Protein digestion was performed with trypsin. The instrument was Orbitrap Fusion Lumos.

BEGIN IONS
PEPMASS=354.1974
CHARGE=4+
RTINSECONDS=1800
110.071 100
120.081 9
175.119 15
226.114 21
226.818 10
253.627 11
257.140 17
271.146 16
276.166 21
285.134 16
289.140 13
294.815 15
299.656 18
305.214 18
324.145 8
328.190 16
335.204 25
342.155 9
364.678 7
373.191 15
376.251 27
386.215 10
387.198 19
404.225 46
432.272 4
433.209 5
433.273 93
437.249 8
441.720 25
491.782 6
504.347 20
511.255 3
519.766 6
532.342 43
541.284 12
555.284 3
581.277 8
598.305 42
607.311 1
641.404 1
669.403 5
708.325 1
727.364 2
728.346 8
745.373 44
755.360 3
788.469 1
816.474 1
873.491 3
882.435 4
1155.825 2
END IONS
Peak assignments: {"y1": 175.12, "y2": 276.17, "y3": 404.23, "y4": 541.28, "y4 2+": 271.15, "y5": 598.31, "y5 2+": 299.66, "y6": 745.37, "y6 2+": 373.19, "y7": 882.44, "y7 2+": 441.72, "y7 3+": 294.82, "y9 2+": 519.77, "b1": 376.25, "b2": 433.27, "b3": 532.34, "b4": 669.40, "b4 2+": 335.20, "b5": 816.47, "b6": 873.49, "b6 2+": 437.25, "y3-H2O": 386.22, "y3-NH3": 387.20, "y5-NH3": 581.28, "y6-H2O": 727.36, "y6-NH3": 728.35, "y6-NH3 2+": 364.68, "y7-NH3 2+": 433.21, "y9-NH3 2+": 511.26, "a3": 504.35, "a4": 641.40, "a5": 788.47, "internal-HF-CO": 257.14, "internal-HF": 285.13, "internal-HFG": 342.16, "imm(H)": 110.07, "imm(F)": 120.08, "whole tag": 305.21}
Best hit: [TMTpro]-AGVHFGHQTR
Estimated confidence: 0.99
Other possibilities: none found
Elemental formula: C56[13C]7H97N19[15N]2O16; Explained intensity: 88%; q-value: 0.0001; Measured neutral mass: 1412.760 Da